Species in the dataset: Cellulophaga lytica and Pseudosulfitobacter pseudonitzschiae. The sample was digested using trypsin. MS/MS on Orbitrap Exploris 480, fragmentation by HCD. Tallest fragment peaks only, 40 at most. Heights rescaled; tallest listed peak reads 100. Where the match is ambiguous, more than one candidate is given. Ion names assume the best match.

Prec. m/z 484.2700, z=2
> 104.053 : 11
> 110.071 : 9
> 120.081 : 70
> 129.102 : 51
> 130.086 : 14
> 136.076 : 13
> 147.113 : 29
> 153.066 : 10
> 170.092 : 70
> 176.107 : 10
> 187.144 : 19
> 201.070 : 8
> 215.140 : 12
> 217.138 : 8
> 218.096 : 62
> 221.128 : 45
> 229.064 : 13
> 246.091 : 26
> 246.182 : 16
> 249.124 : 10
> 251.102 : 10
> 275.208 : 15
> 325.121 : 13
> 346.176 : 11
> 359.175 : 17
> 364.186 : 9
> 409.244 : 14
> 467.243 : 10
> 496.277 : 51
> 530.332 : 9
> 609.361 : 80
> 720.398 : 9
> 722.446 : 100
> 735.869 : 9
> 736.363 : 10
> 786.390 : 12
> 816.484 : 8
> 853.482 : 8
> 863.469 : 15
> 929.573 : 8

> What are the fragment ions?
147.113 [y1]; 246.182 [y2]; 409.244 [y3]; 496.277 [y4]; 609.361 [y5]; 722.446 [y6]; 853.482 [y7]; 246.091 [b2]; 359.175 [b3]; 129.102 [y1-H2O]; 130.086 [y1-NH3]; 229.064 [b2-NH3]; 218.096 [a2]; 251.102 [SY internal]; 346.176 [LSY-H2O internal]; 364.186 [LSY internal]; 104.053 [immonium M]; 136.076 [immonium Y]

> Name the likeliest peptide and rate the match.
  NMLLSYVK 99%

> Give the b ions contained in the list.
b2 and b3.